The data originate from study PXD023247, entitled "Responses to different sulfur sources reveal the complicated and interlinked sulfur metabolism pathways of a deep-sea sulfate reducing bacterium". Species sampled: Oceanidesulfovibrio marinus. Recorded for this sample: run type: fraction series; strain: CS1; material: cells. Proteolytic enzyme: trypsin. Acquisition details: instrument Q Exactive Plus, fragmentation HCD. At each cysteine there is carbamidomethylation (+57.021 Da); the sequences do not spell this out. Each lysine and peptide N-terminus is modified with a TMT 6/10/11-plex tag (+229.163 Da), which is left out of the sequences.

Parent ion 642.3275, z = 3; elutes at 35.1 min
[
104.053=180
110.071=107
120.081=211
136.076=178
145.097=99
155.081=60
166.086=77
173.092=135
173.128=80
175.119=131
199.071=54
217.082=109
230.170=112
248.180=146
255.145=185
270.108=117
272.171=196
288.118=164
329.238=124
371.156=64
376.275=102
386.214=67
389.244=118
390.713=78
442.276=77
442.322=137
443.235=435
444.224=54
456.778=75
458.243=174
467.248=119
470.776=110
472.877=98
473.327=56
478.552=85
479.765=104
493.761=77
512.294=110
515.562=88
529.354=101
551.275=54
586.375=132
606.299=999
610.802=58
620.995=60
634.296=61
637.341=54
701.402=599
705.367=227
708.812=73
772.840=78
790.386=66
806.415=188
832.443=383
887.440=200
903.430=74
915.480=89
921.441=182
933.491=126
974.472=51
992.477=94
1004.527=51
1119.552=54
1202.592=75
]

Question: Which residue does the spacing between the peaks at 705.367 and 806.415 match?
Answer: Spacing 101.048 -> threonine (T), residue mass 101.048.

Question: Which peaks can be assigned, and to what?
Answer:
mz,ion
175.119,y(1) +R
272.171,y(2) +P
386.214,y(3) +N
443.235,y(4) +G
606.299,y(5) +Y
705.367,y(6) +V
806.415,y(7) +T
921.441,y(8) +D
992.477,y(9) +A
329.238,b(1) +V
442.322,b(2) +L
529.354,b(3) +S
586.375,b(4) +G
701.402,b(5) +N[Deamidated]
832.443,b(6) +M
933.491,b(7) +T
1004.527,b(8) +A
1119.552,b(9) +D
255.145,y(2)-17
903.430,y(8)-18
974.472,y(9)-18
915.480,b(7)-18
1202.592,b(10)-18
145.097,TA-28 internal
155.081,TA-18 internal
173.092,TA internal
199.071,DT-18 internal
217.082,DT internal
270.108,TAD-18 internal
288.118,TAD internal
104.053,immonium M
136.076,immonium Y
230.170,intact tag

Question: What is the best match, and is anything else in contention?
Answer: VLSGN[Deamidated]MTADTVYGNPR
Match confidence: secure, 99%